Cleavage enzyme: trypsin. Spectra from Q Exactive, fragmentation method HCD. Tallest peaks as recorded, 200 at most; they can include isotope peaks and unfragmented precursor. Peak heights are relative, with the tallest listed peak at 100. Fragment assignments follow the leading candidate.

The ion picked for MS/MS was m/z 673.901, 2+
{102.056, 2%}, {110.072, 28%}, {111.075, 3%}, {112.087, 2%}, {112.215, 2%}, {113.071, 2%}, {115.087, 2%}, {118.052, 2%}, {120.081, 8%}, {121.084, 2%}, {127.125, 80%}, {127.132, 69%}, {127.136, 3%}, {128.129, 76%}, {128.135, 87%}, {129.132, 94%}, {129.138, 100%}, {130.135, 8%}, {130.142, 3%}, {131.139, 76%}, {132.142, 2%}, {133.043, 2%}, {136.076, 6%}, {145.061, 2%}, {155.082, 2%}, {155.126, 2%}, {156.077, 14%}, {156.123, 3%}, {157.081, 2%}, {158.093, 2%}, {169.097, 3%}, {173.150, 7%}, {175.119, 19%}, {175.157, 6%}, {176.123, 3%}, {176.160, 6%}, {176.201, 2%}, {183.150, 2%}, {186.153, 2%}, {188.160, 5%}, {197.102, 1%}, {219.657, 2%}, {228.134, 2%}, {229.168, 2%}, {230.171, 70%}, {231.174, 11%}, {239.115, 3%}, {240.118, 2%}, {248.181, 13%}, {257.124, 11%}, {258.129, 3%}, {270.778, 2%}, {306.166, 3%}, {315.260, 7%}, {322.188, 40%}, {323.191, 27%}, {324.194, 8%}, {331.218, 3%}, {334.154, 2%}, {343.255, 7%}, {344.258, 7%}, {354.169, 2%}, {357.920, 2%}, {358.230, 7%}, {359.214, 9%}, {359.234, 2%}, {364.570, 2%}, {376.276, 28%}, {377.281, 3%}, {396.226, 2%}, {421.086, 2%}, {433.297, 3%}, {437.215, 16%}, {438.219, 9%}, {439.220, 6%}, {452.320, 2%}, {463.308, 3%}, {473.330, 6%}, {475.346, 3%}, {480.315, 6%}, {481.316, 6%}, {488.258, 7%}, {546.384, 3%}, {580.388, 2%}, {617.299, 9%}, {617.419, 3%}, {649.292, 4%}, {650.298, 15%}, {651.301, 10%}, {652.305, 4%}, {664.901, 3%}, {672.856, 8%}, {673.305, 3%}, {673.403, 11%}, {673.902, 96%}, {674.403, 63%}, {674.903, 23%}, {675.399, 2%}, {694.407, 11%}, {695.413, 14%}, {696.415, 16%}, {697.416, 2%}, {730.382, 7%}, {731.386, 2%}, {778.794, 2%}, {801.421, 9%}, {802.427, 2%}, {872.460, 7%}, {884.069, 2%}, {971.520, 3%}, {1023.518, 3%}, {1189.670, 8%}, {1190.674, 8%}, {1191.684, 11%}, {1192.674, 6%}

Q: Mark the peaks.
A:
376.276 → y1
475.346 → y2
546.384 → y3
617.419 → y4
359.214 → b1
488.258 → b2
617.299 → b3
730.382 → b4
801.421 → b5
872.460 → b6
971.520 → b7
331.218 → a1
664.901 → precursor-H2O 2+
673.902 → precursor 2+
102.056 → Imm-E
230.171 → cleaved tag
127.125 → reporter ion
127.132 → reporter ion
127.136 → reporter ion
128.129 → reporter ion
128.135 → reporter ion
129.132 → reporter ion
129.138 → reporter ion
130.135 → reporter ion
130.142 → reporter ion
131.139 → reporter ion
132.142 → reporter ion M+1
231.174 → cleaved tag M+1
377.281 → y1 M+1
674.403 → precursor 2+ M+1
674.903 → precursor 2+ M+2
675.399 → precursor 2+ M+3
731.386 → b4 M+1
802.427 → b5 M+1

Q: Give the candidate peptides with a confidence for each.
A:
#1 [TMT6plex]-EEELAAVK[TMT6plex]: very strong, 99%